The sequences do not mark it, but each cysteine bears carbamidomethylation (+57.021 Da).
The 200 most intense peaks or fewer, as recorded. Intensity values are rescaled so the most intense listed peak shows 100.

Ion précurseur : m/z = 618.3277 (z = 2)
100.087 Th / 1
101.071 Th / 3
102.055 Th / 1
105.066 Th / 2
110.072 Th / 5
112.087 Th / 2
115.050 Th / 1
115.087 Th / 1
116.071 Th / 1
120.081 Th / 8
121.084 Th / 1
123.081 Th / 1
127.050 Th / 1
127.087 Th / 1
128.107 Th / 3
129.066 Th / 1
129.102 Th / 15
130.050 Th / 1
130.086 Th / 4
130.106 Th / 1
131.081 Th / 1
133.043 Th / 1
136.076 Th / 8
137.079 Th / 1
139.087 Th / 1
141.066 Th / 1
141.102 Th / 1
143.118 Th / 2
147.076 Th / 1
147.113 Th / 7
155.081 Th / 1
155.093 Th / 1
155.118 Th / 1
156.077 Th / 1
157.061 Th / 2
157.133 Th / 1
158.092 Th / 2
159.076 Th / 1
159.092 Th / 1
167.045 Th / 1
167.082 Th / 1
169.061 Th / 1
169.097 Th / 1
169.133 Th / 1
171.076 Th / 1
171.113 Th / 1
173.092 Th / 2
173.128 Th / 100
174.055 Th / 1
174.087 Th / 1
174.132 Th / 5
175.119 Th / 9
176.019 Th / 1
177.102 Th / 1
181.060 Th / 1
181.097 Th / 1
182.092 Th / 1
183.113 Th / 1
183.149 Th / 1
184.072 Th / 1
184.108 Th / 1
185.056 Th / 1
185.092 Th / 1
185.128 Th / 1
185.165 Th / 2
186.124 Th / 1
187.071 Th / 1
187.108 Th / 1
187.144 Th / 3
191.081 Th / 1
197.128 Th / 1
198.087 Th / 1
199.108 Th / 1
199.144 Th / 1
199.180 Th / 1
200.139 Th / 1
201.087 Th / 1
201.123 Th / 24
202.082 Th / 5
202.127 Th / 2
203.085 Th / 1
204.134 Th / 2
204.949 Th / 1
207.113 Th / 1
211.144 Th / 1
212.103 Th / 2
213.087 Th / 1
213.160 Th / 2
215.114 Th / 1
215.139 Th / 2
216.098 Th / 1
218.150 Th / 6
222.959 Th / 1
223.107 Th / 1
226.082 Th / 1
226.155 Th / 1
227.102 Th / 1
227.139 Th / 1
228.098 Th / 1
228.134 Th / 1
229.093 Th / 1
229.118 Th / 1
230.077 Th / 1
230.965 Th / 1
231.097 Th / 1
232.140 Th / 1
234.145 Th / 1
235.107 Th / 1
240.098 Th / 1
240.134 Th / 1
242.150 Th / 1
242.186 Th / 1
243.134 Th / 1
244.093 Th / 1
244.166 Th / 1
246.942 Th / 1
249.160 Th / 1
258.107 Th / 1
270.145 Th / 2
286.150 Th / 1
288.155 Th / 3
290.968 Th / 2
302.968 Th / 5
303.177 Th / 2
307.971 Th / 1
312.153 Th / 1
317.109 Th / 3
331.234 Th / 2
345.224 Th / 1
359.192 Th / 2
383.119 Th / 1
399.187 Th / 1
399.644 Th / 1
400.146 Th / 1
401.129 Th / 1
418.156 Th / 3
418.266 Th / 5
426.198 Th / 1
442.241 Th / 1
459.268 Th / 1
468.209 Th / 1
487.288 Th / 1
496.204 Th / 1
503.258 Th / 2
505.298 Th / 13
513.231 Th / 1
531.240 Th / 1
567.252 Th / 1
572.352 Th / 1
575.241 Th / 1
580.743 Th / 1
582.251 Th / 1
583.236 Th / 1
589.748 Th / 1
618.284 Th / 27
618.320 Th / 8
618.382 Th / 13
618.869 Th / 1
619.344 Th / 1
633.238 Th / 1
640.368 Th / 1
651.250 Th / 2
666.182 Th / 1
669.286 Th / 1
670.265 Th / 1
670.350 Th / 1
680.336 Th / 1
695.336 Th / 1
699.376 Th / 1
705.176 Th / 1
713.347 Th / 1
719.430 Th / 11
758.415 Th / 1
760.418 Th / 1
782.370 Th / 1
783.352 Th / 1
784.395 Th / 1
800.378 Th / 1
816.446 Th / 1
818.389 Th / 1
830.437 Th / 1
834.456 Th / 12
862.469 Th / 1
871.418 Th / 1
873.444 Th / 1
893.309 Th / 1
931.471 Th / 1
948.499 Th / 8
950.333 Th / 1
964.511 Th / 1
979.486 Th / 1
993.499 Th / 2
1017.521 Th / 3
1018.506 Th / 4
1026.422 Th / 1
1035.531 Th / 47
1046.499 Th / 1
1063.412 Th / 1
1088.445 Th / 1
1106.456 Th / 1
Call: SISNDTLSSLAK, probability 0.99
Mods: none; Elemental formula: C51H90N14O21; Monoisotopic mass: 1234.6405 Da; Mass error: +0.3 ppm; Matched intensity: 57%; Bonds covered: 9 of 11; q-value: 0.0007
Marked peaks: [(129.10, "y1-H2O"), (130.09, "y1-NH3"), (130.11, "y1-H2O 13C"), (147.11, "y1"), (157.13, "int(LA-CO)"), (173.13, "a2"), (174.09, "int(SN-CO)"), (174.13, "a2 13C"), (183.11, "b2-H2O"), (184.07, "int(SN-H2O)"), (185.13, "int(LA)"), (187.14, "int(TL-CO)"), (197.13, "int(TL-H2O)"), (200.14, "y2-H2O"), (201.12, "b2"), (202.08, "int(SN)"), (202.13, "b2 13C"), (203.09, "int(SN) 13C"), (215.14, "int(TL)"), (218.15, "y2"), (230.08, "int(ND)"), (270.15, "b3-H2O"), (288.16, "b3"), (317.11, "int(SND)"), (331.23, "y3"), (359.19, "int(SSLA)"), (418.16, "int(SNDT)"), (418.27, "y4"), (487.29, "y5-H2O"), (505.30, "y5"), (713.35, "b7-H2O"), (719.43, "y7"), (800.38, "b8-H2O"), (816.45, "y8-H2O"), (818.39, "b8"), (834.46, "y8"), (931.47, "y9-NH3"), (948.50, "y9"), (1017.52, "y10-H2O"), (1018.51, "b10"), (1035.53, "y10")]

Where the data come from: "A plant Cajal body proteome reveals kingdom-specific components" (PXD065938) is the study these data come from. This sample is of Nicotiana benthamiana origin. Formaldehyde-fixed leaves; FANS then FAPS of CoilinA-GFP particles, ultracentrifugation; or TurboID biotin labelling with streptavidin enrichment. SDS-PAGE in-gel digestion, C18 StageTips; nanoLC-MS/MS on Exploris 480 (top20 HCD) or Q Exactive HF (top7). Protease: trypsin. Charge deconvolution was applied to those fragments whose charge was readable.